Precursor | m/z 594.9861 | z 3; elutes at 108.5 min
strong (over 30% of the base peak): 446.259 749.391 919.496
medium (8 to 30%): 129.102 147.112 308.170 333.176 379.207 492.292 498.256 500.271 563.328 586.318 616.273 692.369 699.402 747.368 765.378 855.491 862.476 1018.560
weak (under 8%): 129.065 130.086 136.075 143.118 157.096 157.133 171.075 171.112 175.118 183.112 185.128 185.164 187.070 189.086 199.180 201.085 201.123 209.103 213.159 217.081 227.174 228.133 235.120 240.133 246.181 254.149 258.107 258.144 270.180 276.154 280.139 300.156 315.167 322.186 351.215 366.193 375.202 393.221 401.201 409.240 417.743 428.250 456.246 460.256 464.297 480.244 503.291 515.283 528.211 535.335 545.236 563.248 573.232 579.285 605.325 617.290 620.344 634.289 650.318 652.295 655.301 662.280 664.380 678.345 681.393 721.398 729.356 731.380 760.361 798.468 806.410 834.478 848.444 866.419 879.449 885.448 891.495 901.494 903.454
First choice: VAHALAEGLGVIAC(+31.99)IGEK
Match confidence: 0.90
Modified residues: dioxidation on C14
Error: +1.1 ppm
Explained intensity: 72%
Species: Homo sapiens
Measured neutral mass: 1781.936 Da
Fragment assignments:
m/z 446.259: y4
m/z 919.496: b10
m/z 749.391: b8
m/z 129.102: y1-H2O
m/z 492.292: b5
m/z 379.207: b4
m/z 563.328: b6
m/z 692.369: b7
m/z 333.176: y3
m/z 862.476: b9
m/z 308.170: b3
m/z 1018.560: b11
m/z 147.112: y1
m/z 747.368: y7-H2O
m/z 765.378: y7
m/z 652.295: y6
m/z 634.289: y6-H2O
m/z 171.112: b2
m/z 130.086: y1-NH3
m/z 185.164: int. VI-CO
m/z 209.103: int. AH
m/z 428.250: y4-H2O
m/z 258.144: y2-H2O
m/z 731.380: b8-H2O
m/z 834.478: a9
m/z 270.180: int. LGV
m/z 157.133: int. AL-CO
m/z 276.154: y2
m/z 903.454: y9-H2O
m/z 185.128: int. AL
m/z 460.256: b10++
m/z 393.221: int. AHAL
m/z 464.297: a5
m/z 143.118: a2
m/z 891.495: a10
m/z 351.215: a4
m/z 375.202: b8++
m/z 157.096: int. GV
m/z 721.398: a8
m/z 213.159: int. VI
m/z 187.070: int. EG
m/z 228.133: int. GLG
m/z 563.248: y5-H2O
m/z 901.494: b10-H2O
m/z 535.335: a6
m/z 258.107: int. AEG
m/z 664.380: a7
m/z 300.156: int. EGL
m/z 280.139: int. AHA
m/z 366.193: b8-H2O++
m/z 322.186: int. HAL
m/z 315.167: y3-H2O
m/z 201.085: int. AE

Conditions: Taxon: Homo sapiens. The sample: material: brain tissue, Brodmann area 39; extract: sarkosyl-insoluble fraction; clinical group: progressive supranuclear palsy. The sample was digested using trypsin. Run on Q Exactive HF, fragmented with HCD.